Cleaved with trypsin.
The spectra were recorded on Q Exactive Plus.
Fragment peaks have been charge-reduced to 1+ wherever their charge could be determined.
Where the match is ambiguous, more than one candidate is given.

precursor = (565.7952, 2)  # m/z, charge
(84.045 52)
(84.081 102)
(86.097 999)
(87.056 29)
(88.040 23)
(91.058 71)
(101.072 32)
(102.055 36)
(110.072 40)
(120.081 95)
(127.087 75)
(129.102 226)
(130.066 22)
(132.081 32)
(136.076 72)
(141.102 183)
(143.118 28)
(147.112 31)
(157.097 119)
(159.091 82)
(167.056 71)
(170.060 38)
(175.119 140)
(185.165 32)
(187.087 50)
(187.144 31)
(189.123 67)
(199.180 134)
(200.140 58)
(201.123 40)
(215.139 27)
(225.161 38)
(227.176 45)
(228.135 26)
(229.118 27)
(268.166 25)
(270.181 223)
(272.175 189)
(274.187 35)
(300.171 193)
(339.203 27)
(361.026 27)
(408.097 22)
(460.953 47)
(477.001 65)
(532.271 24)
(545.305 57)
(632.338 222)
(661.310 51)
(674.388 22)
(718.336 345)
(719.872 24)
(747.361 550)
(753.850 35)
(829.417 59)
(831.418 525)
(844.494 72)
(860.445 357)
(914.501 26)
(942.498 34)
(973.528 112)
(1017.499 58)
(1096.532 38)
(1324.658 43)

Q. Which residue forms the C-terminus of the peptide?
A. Arginine, symbol R.

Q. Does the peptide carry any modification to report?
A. No modifications to list.

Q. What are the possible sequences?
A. IWIGEEEVR
Estimated probability: 0.99
Not ruled out: none found

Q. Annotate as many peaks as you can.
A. 175.119 [y1]; 274.187 [y2]; 532.271 [y4]; 661.310 [y5]; 718.336 [y6]; 831.418 [y7]; 1017.499 [y8]; 300.171 [b2]; 272.175 [a2]; 84.045 [Imm-E-H2O]; 86.097 [Imm-L/I]; 102.055 [Imm-E]; 159.091 [Imm-W]